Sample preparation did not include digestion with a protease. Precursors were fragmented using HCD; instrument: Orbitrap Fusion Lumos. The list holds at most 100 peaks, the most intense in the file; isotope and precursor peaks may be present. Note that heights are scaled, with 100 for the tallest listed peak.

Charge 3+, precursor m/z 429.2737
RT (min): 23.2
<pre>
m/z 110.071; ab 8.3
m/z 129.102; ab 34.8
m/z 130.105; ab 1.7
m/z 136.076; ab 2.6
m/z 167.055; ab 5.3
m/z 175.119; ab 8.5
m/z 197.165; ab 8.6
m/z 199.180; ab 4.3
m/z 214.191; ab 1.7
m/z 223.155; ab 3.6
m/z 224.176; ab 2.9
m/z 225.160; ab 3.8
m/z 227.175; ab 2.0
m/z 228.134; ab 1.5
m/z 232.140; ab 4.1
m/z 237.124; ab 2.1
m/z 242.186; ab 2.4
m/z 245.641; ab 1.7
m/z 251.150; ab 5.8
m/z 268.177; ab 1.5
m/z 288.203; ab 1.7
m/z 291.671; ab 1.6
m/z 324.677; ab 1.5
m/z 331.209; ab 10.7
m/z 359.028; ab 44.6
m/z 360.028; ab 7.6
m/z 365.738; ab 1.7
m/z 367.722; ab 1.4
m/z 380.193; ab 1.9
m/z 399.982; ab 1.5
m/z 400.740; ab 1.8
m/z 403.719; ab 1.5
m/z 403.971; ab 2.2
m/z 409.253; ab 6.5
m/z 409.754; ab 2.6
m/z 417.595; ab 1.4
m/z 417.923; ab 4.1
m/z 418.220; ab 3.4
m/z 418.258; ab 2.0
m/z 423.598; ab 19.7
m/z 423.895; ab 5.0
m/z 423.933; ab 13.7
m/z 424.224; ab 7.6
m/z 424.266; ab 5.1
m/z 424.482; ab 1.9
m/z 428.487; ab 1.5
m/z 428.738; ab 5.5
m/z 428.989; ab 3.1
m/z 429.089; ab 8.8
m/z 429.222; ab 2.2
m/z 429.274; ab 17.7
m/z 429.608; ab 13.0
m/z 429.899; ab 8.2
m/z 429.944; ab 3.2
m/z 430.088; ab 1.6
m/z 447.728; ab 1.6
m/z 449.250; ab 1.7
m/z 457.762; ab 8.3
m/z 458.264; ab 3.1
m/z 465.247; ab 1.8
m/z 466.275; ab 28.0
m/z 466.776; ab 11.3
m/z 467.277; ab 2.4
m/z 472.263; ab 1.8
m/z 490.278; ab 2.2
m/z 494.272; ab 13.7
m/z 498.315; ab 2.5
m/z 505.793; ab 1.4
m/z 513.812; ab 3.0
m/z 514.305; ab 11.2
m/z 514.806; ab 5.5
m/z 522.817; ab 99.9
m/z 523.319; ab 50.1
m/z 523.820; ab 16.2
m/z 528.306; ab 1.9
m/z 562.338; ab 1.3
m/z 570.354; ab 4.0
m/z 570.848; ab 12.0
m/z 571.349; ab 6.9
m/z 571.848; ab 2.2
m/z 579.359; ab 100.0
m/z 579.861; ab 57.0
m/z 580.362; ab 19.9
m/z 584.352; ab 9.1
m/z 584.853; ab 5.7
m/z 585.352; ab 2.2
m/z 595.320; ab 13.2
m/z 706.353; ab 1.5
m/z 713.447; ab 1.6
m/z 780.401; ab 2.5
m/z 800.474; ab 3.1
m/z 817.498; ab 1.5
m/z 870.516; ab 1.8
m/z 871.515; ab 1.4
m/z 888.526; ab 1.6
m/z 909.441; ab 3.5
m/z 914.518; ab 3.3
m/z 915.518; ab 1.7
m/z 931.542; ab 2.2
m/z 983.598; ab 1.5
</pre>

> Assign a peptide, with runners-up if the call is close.
KLLNSSKARLR, probability 0.99

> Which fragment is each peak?
y1 at 175.12; internal LL-CO at 199.18; a2 at 214.19; b2-H2O at 224.18; b2-NH3 at 225.16; internal LL at 227.18; internal LN at 228.13; b2 at 242.19; y2 at 288.20; y6²⁺ at 365.74; y7-NH3²⁺ at 400.74; y7²⁺ at 409.25; y7²⁺ 13C at 409.75; precursor-NH3³⁺ at 423.60; precursor-NH3³⁺ 13C at 423.93; precursor-NH3³⁺ 13C2 at 424.27; precursor³⁺ at 429.27; precursor³⁺ 13C at 429.61; precursor³⁺ 13C2 at 429.94; y8-NH3²⁺ at 457.76; y8-NH3²⁺ 13C at 458.26; y8²⁺ at 466.28; y8²⁺ 13C at 466.78; y8²⁺ 13C2 at 467.28; y4-NH3 at 498.32; y9-H2O²⁺ at 513.81; y9-NH3²⁺ at 514.31; y9-NH3²⁺ 13C at 514.81; y9²⁺ at 522.82; y9²⁺ 13C at 523.32; y9²⁺ 13C2 at 523.82; y10-H2O²⁺ at 570.35; y10-NH3²⁺ at 570.85; y10-NH3²⁺ 13C at 571.35; y10-NH3²⁺ 13C2 at 571.85; y10²⁺ at 579.36; y10²⁺ 13C at 579.86; y10²⁺ 13C2 at 580.36; y6-NH3 at 713.45; y7-NH3 at 800.47; y7 at 817.50; y8-NH3 at 914.52; y8-NH3 13C at 915.52; y8 at 931.54
Apparently also in the isolation window: HLKEGQTYVGR (3+, m/z 429.90): y2 at 232.14; b2 at 251.15; y3 at 331.21; y4 at 494.27; y5 at 595.32; y7 at 780.40; y8 at 909.44